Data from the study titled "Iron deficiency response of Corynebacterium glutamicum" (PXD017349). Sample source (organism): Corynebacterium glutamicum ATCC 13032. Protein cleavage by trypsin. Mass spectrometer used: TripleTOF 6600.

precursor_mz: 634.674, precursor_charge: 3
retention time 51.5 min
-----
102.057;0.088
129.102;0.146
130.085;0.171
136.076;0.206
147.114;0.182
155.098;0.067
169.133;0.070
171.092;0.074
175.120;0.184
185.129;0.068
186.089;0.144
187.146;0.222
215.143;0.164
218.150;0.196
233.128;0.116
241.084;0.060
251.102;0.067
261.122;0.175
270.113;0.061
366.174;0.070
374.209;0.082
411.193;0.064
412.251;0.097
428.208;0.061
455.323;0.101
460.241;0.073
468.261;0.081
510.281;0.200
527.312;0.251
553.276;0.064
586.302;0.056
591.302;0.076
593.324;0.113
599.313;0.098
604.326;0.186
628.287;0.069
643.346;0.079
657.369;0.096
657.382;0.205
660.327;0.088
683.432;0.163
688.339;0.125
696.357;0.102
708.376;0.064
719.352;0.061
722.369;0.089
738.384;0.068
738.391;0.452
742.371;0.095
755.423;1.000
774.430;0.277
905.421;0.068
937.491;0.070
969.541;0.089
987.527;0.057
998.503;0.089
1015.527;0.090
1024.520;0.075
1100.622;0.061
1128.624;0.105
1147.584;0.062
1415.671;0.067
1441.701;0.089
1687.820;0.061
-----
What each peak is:
ion	m/z
y1+	147.114
y2+	218.150
y10+	1147.584
b4+	527.312
b6+	755.423
b8+	1015.527
b9+	1128.624
b10++	593.324
y1-H2O+	129.102
y1-NH3+	130.085
b4-NH3+	510.281
b6-NH3+	738.391
b8-NH3+	998.503
a9+	1100.622
int. PYI	374.209
Y immonium	136.076
Plausible peptides:
1. RVRDLDPYIGQELEAK	90%
Modified residues: none
Formula: C83H136N24O27
Theoretical neutral mass: 1901.0007 Da
Bond coverage: 7 of 15
Species: Corynebacterium glutamicum
Observed mass: 1901.000 Da